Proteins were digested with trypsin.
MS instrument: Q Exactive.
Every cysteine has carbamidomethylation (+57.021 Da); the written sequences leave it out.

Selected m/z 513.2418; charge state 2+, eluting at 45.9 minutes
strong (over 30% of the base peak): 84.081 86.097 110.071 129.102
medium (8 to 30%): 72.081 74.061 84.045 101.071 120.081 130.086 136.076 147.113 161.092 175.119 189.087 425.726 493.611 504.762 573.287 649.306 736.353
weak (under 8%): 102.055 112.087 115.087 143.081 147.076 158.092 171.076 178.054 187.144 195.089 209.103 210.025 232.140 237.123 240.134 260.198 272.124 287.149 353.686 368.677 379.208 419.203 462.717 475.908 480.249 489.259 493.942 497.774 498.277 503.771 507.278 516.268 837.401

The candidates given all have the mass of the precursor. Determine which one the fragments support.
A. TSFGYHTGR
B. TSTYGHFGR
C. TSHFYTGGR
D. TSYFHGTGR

TSTYGHFGR, candidate B. In terms of matched b and y ions, the counts are 6 for A, 12 for B, 6 for C and 6 for D.

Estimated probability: 0.99
Peak identities:
110.071 immonium H
573.287 y5
74.061 a1
175.119 y1
120.081 immonium F
136.076 immonium Y
736.353 y6
161.092 a2
189.087 b2
379.208 y3
837.401 y7
272.124 b3-H2O
516.268 y4
419.203 y7^2
287.149 y5^2
368.677 y6^2
171.076 b2-H2O
232.140 y2
158.092 y1-NH3
462.717 y8^2
112.087 immonium R-NH3